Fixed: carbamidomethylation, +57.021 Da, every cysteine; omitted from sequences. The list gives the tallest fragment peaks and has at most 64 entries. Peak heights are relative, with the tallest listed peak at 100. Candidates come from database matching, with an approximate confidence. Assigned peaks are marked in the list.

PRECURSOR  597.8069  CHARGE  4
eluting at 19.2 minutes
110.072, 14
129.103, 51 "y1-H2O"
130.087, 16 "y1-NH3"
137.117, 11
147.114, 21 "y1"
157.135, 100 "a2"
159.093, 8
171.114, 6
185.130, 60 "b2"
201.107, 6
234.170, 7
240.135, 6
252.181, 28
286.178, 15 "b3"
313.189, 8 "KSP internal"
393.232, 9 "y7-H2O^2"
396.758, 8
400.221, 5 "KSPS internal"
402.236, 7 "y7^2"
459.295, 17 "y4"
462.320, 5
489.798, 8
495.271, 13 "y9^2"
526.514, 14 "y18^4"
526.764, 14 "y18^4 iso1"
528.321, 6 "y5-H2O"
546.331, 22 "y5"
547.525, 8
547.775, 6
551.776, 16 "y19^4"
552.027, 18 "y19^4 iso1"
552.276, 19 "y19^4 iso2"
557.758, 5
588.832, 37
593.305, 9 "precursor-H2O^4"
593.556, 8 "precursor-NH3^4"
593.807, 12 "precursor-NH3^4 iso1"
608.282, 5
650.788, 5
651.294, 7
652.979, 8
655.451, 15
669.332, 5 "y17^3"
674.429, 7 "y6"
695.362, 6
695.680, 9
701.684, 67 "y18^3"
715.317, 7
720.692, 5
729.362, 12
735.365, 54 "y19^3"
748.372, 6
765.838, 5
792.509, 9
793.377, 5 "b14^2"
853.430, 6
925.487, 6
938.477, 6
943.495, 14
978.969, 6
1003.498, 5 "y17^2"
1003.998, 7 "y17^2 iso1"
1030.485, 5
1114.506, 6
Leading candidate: AITPMKRPMEEDGEEKSPSKK
Conf.: 0.90
Other contenders: none found
Modifications: none
Theoretical neutral mass: 2387.1825 Da
Precursor error: +6.7 ppm
Bonds covered: 9 of 20
Organism: Homo sapiens
Measured neutral mass: 2387.198 Da
Stretches of unproven order: A1-I2, M5-D12, G13-E14, P18-K20

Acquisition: The sample comes from Homo sapiens. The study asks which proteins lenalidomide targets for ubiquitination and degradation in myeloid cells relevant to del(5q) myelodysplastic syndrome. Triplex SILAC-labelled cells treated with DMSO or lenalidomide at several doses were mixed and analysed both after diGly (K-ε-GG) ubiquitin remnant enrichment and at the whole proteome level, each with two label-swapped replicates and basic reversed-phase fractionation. Experimental condition: extract: whole proteome; method: triplex SILAC (light/medium/heavy), basic reversed-phase fractionation, Q Exactive; silac mix: light DMSO, medium lenalidomide 1 uM, heavy lenalidomide 10 uM; fraction: 18. The technique used to fragment the peptides was HCD.